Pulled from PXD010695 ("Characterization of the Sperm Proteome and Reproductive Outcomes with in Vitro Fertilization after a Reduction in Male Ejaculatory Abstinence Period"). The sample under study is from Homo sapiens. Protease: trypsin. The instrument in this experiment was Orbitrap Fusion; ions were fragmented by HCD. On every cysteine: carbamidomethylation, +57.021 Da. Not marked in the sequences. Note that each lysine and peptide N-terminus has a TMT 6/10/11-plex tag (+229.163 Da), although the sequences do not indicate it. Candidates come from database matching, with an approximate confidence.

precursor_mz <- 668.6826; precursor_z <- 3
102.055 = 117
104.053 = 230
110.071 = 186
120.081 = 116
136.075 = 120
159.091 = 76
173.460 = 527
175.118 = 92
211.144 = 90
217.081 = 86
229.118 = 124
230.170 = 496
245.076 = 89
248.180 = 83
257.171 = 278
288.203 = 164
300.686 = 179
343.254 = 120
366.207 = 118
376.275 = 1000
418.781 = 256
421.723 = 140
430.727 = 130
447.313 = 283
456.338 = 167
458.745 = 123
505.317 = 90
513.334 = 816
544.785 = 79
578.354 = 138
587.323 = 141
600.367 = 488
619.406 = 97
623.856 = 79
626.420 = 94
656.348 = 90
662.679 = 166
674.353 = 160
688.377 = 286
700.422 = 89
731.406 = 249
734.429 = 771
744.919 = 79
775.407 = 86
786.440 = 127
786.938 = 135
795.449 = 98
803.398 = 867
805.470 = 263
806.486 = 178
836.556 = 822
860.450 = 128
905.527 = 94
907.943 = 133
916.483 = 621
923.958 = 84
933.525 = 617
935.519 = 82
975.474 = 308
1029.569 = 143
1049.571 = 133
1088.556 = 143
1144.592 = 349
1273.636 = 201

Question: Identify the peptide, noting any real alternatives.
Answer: EEVSEILDEMSHK
Conf.: secure

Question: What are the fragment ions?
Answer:
- immonium E, 102.055
- immonium M, 104.053
- immonium H, 110.071
- int(SE), 217.081
- int(EV), 229.118
- whole tag, 230.170
- int(DE), 245.076
- y2 2+, 257.171
- y3 2+, 300.686
- y4 2+, 366.207
- y1, 376.275
- y5-H2O 2+, 421.723
- y5 2+, 430.727
- y2, 513.334
- y7 2+, 544.785
- b3, 587.323
- y3, 600.367
- b4-H2O, 656.348
- p-H2O 3+, 662.679
- b4, 674.353
- y4, 731.406
- a5, 775.407
- b5, 803.398
- y5, 860.450
- b6, 916.483
- y6, 975.474
- b7, 1029.569
- y7, 1088.556
- b8, 1144.592
- b9, 1273.636
Likely co-fragmented peptide: ILYDAQMAASEEGNIPLIHK, charge 4, m/z 668.62; its peaks: b2 456.338, y3 626.420, b4 734.429, b5 805.470, y5 836.556, b6 933.525